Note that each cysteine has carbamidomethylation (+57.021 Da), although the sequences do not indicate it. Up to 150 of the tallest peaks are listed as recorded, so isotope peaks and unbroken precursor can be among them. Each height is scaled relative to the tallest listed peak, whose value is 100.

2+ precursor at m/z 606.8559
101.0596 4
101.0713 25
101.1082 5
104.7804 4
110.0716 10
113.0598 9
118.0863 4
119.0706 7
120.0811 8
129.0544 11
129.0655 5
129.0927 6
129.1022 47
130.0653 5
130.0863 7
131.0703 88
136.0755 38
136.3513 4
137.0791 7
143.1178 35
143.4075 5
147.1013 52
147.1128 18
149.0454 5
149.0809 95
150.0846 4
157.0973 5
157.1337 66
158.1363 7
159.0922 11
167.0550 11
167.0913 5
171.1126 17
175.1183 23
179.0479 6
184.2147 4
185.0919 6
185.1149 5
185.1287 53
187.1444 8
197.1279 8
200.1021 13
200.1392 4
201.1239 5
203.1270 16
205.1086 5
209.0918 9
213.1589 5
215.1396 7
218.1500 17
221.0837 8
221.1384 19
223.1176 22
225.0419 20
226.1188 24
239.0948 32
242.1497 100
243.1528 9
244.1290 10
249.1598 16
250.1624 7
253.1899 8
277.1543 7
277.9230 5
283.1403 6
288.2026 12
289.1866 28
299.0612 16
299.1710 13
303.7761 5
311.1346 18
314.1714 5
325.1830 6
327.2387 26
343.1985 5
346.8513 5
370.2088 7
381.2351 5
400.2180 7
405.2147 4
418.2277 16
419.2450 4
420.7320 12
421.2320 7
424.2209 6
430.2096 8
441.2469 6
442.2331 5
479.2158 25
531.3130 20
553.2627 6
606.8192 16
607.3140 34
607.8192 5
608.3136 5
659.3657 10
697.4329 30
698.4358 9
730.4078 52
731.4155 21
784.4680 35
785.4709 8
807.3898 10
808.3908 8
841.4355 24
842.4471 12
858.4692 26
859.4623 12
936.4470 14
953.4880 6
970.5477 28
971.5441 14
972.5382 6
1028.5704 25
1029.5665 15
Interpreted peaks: [(147.11, "y1 +K"), (218.15, "y2 +A"), (289.19, "y3 +A"), (418.23, "y4 +E"), (531.31, "y5 +L"), (659.37, "y6 +Q"), (730.41, "y7 +A"), (858.47, "y8 +Q"), (1028.57, "y10 +GL"), (185.13, "b2 +LA"), (242.15, "b3 +G"), (129.10, "y1-H2O"), (130.09, "y1-NH3"), (200.14, "y2-H2O"), (201.12, "y2-NH3"), (400.22, "y4-H2O"), (841.44, "y8-NH3"), (420.73, "y8-H2O++"), (157.13, "a2"), (299.17, "int. GLQ"), (314.17, "int. LEA"), (370.21, "int. AGLQ"), (441.25, "int. LQAQ"), (101.07, "immonium Q"), (101.11, "immonium K"), (158.14, "a2 isotope"), (243.15, "b3 isotope"), (421.23, "y8-H2O++ isotope"), (731.42, "y7 isotope"), (1029.57, "y10 isotope")]
Sequence: LAGLQAQLEAAK (0.90)
Share of listed intensity explained: 36%
Backbone bonds with an ion: 10 of 11
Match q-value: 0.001
From protein: Uncharacterized protein (CHLRE_12g555950v5, A0A2K3D5V4)
Protein positions: 3472-3483
Order taken from the database: L1-A2

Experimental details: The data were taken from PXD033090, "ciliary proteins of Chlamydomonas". This one is from Chlamydomonas reinhardtii. Recorded for this sample: strain: 21gr (CC-1690, mt+); genotype: wild type; material: cilia. Proteolysis was carried out with trypsin. The peptide ions were fragmented by HCD; the mass spectrometer was Q Exactive HF.